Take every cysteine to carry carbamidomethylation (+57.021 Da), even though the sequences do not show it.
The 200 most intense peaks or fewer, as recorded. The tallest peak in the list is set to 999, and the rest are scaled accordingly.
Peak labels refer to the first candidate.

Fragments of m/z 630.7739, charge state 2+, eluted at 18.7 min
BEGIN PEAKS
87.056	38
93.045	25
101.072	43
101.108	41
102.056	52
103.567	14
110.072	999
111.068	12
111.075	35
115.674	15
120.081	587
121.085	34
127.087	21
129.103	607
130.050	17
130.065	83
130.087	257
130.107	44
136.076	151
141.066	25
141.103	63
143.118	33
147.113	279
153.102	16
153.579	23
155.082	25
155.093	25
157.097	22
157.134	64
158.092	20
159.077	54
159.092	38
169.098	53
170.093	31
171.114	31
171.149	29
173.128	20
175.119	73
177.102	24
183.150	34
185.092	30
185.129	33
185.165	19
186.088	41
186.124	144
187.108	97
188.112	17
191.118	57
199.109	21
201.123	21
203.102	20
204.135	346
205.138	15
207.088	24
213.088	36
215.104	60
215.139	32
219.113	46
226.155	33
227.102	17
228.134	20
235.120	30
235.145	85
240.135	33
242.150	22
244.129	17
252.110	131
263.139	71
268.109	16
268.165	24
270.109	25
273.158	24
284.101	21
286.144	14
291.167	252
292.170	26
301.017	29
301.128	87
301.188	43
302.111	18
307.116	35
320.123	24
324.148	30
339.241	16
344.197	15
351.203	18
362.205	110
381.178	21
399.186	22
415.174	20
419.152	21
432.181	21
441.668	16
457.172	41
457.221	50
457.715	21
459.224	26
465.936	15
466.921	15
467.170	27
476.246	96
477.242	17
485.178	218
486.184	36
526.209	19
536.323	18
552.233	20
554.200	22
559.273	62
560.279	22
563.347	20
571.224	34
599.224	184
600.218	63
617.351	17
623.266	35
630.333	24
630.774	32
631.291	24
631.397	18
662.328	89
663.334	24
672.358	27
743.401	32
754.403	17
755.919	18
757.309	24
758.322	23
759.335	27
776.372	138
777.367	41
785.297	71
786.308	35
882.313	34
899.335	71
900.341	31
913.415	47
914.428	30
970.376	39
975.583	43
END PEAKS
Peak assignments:
imm. N: 87.06
imm. K: 101.11
imm. H: 110.07
imm. H isotope: 111.08
imm. F: 120.08
imm. F isotope: 121.09
y1-H2O: 129.10
y1-NH3: 130.09
internal-AS-H2O: 141.07
y1: 147.11
internal-NA-CO: 158.09
internal-AS: 159.08
imm. W: 159.09
internal-NA: 186.09
y2-H2O: 186.12
y2-NH3: 187.11
y2-NH3 isotope: 188.11
y2: 204.14
y2 isotope: 205.14
internal-HN: 252.11
y3-H2O: 273.16
y3: 291.17
y3 isotope: 292.17
internal-NW: 301.13
a3: 320.12
y4-H2O: 344.20
y4: 362.21
internal-NWN: 415.17
b7-NH3++: 441.67
y8++: 457.22
y5-NH3: 459.22
b4-H2O: 467.17
y5: 476.25
b4: 485.18
b4 isotope: 486.18
internal-HNWN: 552.23
y10++: 559.27
a5: 571.22
b5: 599.22
precursor++: 630.77
y6: 662.33
y6 isotope: 663.33
a6: 757.31
y7-NH3: 759.34
y7: 776.37
b6: 785.30
b7-NH3: 882.31
b7: 899.34
b7 isotope: 900.34
y8: 913.42
b8: 970.38
Matches:
1. (fo)-DGFHNWNASGK, strong
Mass error: +1.0 ppm; Matched intensity: 67%; Source protein: Putative Vitamin B12 transporter BtuB (NITMOv2_1830, A0A0K2GBC1); Residues: 227-237; Protein's organism: Nitrospira moscoviensis; Precursor neutral mass: 1259.533 Da; Order not shown by the fragments: G2-F3

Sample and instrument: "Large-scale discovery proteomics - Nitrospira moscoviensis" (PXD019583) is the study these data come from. The sample was sourced from Nitrospira moscoviensis. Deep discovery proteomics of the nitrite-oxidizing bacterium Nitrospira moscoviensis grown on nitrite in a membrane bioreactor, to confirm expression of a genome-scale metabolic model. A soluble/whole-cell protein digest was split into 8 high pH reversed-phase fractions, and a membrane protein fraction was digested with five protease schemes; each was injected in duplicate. Experimental condition: strain: M-1; genome: NZ_CP011801.1; material: cells; medium: NOB mineral salts medium with nitrite; setting: membrane bioreactor, steady state; extract: membrane protein fraction (DDM solubilised). Proteins were cut into peptides with trypsin. Source instrument: Q Exactive.